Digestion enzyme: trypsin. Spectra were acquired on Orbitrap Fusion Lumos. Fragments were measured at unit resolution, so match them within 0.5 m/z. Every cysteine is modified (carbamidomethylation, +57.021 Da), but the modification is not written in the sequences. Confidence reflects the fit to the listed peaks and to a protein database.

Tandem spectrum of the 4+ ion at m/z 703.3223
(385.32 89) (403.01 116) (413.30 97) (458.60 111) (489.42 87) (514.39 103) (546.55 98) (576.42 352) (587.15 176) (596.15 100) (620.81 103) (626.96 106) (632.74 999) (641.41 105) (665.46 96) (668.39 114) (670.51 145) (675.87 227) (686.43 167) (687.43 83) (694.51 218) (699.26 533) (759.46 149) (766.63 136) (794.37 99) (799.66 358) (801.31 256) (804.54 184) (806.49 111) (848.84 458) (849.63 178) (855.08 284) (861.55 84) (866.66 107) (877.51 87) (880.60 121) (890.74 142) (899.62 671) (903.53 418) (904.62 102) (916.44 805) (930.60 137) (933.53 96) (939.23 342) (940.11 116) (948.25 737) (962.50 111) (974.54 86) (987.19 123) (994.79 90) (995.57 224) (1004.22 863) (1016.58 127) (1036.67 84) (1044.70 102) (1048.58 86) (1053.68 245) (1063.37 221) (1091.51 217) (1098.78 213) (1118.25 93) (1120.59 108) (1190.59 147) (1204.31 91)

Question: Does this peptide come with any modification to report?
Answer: Nope.

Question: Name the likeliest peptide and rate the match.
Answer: FGAHTTADDPTVYRDDDEVESWKR (confident, 99%)

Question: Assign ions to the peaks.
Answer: 385.32 (a4) | 403.01 (y6^2+) | 413.30 (b4) | 489.42 (y3) | 514.39 (b5) | 576.42 (y4) | 632.74 (y15^3+) | 668.39 (b7-H2O) | 686.43 (b7) | 699.26 (precursor-H2O^4+) | 799.66 (y12^2+) | 804.54 (y6) | 848.84 (y13^2+) | 899.62 (y14^2+) | 916.44 (b9) | 930.60 (b17-H2O^2+) | 933.53 (y7) | 939.23 (b17^2+ or y15-H2O^2+) | 948.25 (y15^2+) | 1004.22 (b18^2+) | 1044.70 (b19-H2O^2+) | 1048.58 (y8) | 1053.68 (b19^2+) | 1063.37 (y17^2+) | 1098.78 (y18^2+) | 1118.25 (b20^2+)

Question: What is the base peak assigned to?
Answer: Assignment for m/z 632.74: y15^3+, i.e. the last 15 residues (PTVYRDDDEVESWKR), charge 3+.

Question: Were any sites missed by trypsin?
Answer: Yes, 2; the enzyme did not cut after R14 and K23.

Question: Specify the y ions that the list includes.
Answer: y3, y4, y6, y7, y8, y12, y13, y14, y15, y17 and y18.

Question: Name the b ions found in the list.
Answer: b4, b5, b7, b9, b18, b19 and b20.